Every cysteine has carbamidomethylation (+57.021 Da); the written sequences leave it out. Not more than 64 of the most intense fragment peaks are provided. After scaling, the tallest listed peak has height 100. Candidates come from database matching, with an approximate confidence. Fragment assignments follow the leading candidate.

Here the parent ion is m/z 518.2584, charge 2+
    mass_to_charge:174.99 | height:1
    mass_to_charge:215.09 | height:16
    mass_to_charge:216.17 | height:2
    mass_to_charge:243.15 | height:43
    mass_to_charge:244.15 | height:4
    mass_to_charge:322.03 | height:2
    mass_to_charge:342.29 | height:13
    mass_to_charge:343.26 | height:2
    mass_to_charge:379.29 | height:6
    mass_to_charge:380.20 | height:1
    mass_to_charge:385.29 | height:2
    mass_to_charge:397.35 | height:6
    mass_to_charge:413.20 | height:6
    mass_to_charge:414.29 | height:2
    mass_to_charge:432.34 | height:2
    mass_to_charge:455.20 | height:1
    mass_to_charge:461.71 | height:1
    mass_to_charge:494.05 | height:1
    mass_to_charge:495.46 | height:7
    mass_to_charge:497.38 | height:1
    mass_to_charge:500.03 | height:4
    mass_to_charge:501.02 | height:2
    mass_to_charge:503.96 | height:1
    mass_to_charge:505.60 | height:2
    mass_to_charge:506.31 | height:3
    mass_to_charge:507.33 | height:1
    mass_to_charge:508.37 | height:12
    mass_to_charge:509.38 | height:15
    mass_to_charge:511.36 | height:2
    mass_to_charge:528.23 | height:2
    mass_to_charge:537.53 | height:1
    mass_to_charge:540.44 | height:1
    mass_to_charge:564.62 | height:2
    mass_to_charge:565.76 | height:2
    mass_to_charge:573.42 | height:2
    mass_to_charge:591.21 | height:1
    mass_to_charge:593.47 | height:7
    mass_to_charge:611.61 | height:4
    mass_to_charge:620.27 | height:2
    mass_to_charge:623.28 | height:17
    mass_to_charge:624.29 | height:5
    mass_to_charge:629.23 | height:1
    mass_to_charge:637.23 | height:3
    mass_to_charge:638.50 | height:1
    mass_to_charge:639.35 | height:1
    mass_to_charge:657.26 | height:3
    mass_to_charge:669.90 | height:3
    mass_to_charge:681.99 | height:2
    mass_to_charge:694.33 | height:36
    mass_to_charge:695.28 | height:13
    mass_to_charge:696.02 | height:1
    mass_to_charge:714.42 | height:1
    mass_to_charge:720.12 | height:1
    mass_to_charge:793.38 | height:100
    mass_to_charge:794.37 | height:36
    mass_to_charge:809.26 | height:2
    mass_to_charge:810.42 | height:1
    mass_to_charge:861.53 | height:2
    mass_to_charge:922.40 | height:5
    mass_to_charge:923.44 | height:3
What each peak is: 379.29 -> y3 +GFR | 508.37 -> y4 +E | 623.28 -> y5 +D | 694.33 -> y6 +A | 793.38 -> y7 +V | 397.35 -> y7 2+ | 922.40 -> y8 +E | 243.15 -> b2 +IE | 342.29 -> b3 +V | 413.20 -> b4 +A | 657.26 -> b6 +DE | 215.09 -> a2 | 385.29 -> a4 | 509.38 -> precursor-H2O 2+ | 380.20 -> y3 13C | 414.29 -> b4 13C | 624.29 -> y5 13C | 695.28 -> y6 13C | 794.37 -> y7 13C | 923.44 -> y8 13C
Best match: IEVADEGFR - 99%
Modifications: none
Molecular formula: C45H70N12O16
Precursor mass error: -1.0 ppm
Intensity explained: 80%
Bond coverage: 6 of 8
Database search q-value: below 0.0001
Order taken from the database: G7-R9

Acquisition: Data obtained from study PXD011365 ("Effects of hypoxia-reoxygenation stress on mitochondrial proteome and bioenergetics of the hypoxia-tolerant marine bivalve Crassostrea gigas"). The sample was taken from Magallana gigas. Sample details: material: gill mitochondria; extract: phosphoprotein-enriched mitochondrial proteins. The digesting enzyme was trypsin. Fragment tolerance: 0.5 m/z.